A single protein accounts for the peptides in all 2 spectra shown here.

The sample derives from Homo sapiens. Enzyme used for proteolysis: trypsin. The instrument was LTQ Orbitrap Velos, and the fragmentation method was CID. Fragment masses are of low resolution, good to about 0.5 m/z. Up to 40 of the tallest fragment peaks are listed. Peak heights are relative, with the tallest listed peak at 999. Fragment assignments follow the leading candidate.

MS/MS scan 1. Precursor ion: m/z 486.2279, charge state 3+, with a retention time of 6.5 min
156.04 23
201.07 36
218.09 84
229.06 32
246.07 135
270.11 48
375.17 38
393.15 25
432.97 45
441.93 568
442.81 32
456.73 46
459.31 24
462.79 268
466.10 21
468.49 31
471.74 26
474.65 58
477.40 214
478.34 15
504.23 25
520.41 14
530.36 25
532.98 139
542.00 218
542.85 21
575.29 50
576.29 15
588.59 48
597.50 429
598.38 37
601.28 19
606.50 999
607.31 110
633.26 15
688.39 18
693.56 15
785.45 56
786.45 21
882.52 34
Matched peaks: [(459.31, "y3"), (530.36, "y4"), (688.39, "y6"), (785.45, "y7"), (393.15, "y7^2+"), (882.52, "y8"), (441.93, "y8^2+"), (477.40, "y9^2+"), (542.00, "y10^2+"), (606.50, "y11^2+"), (462.79, "y12^3+"), (246.07, "b2"), (375.17, "b3"), (504.23, "b4"), (575.29, "b5"), (532.98, "y10-H2O^2+"), (597.50, "y11-H2O^2+"), (218.09, "a2"), (576.29, "b5 M+1"), (786.45, "y7 M+1")]
Proposed peptides:
1. AC[+71.0371]EEAPPSAAHFR - 90%

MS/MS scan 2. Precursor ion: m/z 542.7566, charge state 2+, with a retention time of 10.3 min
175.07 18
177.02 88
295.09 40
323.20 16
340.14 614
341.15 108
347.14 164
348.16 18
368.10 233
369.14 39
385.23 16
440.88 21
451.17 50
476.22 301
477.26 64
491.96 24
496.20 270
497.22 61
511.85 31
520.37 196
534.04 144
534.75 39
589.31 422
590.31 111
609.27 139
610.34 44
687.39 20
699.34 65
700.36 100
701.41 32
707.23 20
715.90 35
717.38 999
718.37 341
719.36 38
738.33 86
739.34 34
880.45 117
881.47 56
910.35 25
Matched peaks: [(175.07, "y1"), (347.14, "y3"), (476.22, "y4"), (589.31, "y5"), (295.09, "y5^2+"), (717.38, "y6"), (880.45, "y7"), (440.88, "y7^2+"), (368.10, "b2"), (496.20, "b3"), (609.27, "b4"), (738.33, "b5"), (910.35, "b7"), (699.34, "y6-H2O"), (700.36, "y6-NH3"), (177.02, "a1"), (340.14, "a2"), (534.04, "parent-H2O^2+"), (369.14, "b2 M+1"), (477.26, "y4 M+1"), (497.22, "b3 M+1"), (590.31, "y5 M+1"), (610.34, "b4 M+1"), (701.41, "y6-NH3 M+1"), (718.37, "y6 M+1"), (739.34, "b5 M+1"), (881.47, "y7 M+1")]
Proposed peptides:
1. [+57.0215]-FYQIEGDR - 90%

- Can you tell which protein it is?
  Cartilage intermediate layer protein 1 (CILP, O75339).

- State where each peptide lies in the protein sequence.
  ACEEAPPSAAHFR (901-913), FYQIEGDR (914-921).

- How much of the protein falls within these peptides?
  Residue count: 21 covered of 1184 total (2%).